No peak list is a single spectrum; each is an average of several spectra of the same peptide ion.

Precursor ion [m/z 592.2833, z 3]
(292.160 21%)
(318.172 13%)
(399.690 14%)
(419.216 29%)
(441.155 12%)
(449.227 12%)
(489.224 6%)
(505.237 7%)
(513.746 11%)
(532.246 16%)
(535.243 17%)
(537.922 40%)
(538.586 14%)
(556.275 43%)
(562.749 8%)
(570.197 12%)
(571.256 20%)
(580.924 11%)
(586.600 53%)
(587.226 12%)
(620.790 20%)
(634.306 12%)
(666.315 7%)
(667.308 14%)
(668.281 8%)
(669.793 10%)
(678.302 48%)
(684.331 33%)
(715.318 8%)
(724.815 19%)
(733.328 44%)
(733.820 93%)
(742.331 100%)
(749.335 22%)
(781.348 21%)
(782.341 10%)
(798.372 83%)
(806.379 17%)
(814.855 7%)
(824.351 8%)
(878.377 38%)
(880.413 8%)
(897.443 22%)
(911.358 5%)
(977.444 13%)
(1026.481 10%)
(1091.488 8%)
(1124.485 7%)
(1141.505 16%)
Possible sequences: {"YKQDVDEVNQHTGGGK": "near certain"}
Modifications: none | Bond coverage: 13 of 15 | Order taken from the database: none
Marked peaks: 292.160 is b(2) | 318.172 is y(4) | 399.690 is y(8)²⁺ | 419.216 is y(5) | 449.227 is y(9)²⁺ | 489.224 is b(8)²⁺ | 513.746 is y(10)²⁺ | 535.243 is b(4) | 537.922 is y(15)³⁺ | 556.275 is y(6) | 562.749 is y(11)-NH3²⁺ | 571.256 is y(11)²⁺ | 586.600 is parent-NH3³⁺ | 620.790 is y(12)²⁺ | 634.306 is b(5) | 666.315 is y(7)-H2O | 667.308 is y(7)-NH3 | 669.793 is b(11)-H2O²⁺ | 678.302 is y(13)²⁺ | 684.331 is y(7) | 733.328 is y(14)-H2O²⁺ | 733.820 is y(14)-NH3²⁺ | 742.331 is y(14)²⁺ | 749.335 is b(6) | 781.348 is y(8)-NH3 | 782.341 is y(8)-NH3 M+1 | 798.372 is y(8) | 806.379 is y(15)²⁺ | 814.855 is b(15)²⁺ | 878.377 is b(7) | 880.413 is y(9)-NH3 | 897.443 is y(9) | 977.444 is b(8) | 1026.481 is y(10) | 1091.488 is b(9) | 1124.485 is y(11)-NH3 | 1141.505 is y(11)

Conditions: The sample was sourced from Zea mays. Fragmentation was done with CID.